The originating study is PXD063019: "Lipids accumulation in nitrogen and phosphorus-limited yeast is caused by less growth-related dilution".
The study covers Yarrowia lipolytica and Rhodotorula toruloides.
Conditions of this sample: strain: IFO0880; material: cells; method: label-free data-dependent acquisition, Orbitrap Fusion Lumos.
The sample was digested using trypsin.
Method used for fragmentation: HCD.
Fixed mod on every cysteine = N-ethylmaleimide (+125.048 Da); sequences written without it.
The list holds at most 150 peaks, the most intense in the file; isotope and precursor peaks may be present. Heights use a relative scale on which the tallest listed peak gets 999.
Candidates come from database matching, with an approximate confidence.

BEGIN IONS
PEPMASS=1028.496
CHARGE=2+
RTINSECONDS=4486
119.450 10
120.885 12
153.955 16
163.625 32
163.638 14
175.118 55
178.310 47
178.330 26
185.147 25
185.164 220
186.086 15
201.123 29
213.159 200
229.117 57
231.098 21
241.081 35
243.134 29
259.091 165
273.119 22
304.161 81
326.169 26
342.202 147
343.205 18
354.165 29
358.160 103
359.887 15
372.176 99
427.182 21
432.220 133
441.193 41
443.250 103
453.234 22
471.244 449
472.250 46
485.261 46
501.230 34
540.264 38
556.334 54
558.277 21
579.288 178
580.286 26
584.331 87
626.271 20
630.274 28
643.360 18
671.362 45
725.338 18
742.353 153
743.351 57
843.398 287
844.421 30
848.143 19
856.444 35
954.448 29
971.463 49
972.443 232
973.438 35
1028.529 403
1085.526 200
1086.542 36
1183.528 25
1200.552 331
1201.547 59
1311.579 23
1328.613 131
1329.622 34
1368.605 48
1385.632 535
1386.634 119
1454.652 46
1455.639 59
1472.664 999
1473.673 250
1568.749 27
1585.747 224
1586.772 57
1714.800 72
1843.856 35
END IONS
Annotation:
ion	m/z
y1	175.118
y2	304.161
y3	432.220
y4	579.288
y5	742.353
y6	843.398
y7	972.443
y8	1085.526
y9	1200.552
y10	1328.613
y11	1385.632
y12	1472.664
y13	1585.747
y14	1714.800
b2	213.159
b3	342.202
b4	471.244
b5	584.331
b6	671.362
b8	856.444
b9	971.463
y9-NH3	1183.528
y10-NH3	1311.579
y11-NH3	1368.605
y12-H2O	1454.652
y12-NH3	1455.639
b4-H2O	453.234
b9-NH3	954.448
a2	185.164
a4	443.250
a5	556.334
internal GQ	186.086
internal IS	201.123
internal VE	229.117
internal ET	231.098
internal EE-H2O	241.081
internal EI	243.134
internal EE	259.091
internal SGQ	273.119
internal EEI-H2O	354.165
internal VEE	358.160
internal EEI	372.176
b3 iso1	343.205
b4 iso1	472.250
y4 iso1	580.286
y5 iso1	743.351
y7 iso1	973.438
y9 iso1	1201.547
y10 iso1	1329.622
y11 iso1	1386.634
y12 iso1	1473.673
Peptide call: IVEEISGQDLETYFQER
Assignment confidence: confident, 99%
Competing matches: nothing close
Formula: C90H138N22O33
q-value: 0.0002
Neutral mass: 2054.977 Da